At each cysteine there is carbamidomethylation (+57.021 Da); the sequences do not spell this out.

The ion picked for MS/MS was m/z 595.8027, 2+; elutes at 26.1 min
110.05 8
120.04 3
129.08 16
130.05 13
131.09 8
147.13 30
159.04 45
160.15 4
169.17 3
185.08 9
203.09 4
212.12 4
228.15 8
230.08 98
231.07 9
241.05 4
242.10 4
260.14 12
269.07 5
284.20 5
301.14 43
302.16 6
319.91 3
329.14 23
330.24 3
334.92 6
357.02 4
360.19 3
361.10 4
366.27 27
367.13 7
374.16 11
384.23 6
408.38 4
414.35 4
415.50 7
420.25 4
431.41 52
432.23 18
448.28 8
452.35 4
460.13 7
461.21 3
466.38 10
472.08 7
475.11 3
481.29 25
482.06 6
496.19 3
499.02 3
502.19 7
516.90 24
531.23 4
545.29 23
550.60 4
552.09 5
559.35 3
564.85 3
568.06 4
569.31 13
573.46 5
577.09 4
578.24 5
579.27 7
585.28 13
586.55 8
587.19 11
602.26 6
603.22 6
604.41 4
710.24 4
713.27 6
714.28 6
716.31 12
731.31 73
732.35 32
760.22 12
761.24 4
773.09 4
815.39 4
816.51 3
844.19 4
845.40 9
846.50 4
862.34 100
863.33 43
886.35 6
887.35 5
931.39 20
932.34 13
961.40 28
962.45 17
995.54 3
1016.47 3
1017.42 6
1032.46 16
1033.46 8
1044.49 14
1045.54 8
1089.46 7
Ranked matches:
1) TGAVMHYGNLK	high, 99%
Calculated mass: 1189.5914 Da | Mass error: -0.4 ppm | Explained intensity: 71% | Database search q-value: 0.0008 | From protein: Myosin-2 (MYH2, Q9UKX2) | Residues: 356-366 | Protein's organism: Homo sapiens | Precursor neutral mass: 1189.591 Da | Cleavage: one end was not made by the enzyme | Stretches of unproven order: H6-Y7
Assignments: 110.05 = H immonium | 129.08 = y1-18 | 147.13 = y1 | 159.04 = b2 | 212.12 = b3-18 | 230.08 = b3 | 242.10 = y2-18 | 260.14 = y2 | 301.14 = a4 | 329.14 = b4 | 366.27 = y6^2 | 374.16 = y3 | 431.41 = y4 or y7^2 | 460.13 = b5 | 466.38 = b9^2 | 481.29 = y8^2 | 516.90 = y9^2 | 545.29 = y10^2 | 579.27 = b6-18 | 731.31 = y6 | 732.35 = y6 iso1 | 760.22 = b7 | 761.24 = b7 iso1 | 845.40 = y7-17 | 846.50 = y7-17 iso1 | 862.34 = y7 | 863.33 = y7 iso1 | 931.39 = b9 | 932.34 = b9 iso1 | 961.40 = y8 | 962.45 = y8 iso1 | 1016.47 = a10 | 1032.46 = y9 | 1033.46 = y9 iso1 | 1044.49 = b10 | 1045.54 = b10 iso1 | 1089.46 = y10

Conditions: Organism: Homo sapiens. Sample details: material: skeletal muscle biopsy; clinical group: healthy (no neuromuscular disorder); extract: whole tissue protein lysate, tryptic digest. Enzyme: trypsin. The instrument was Orbitrap Fusion Lumos, and the fragmentation method was HCD. Fragment tolerance: 0.5 m/z.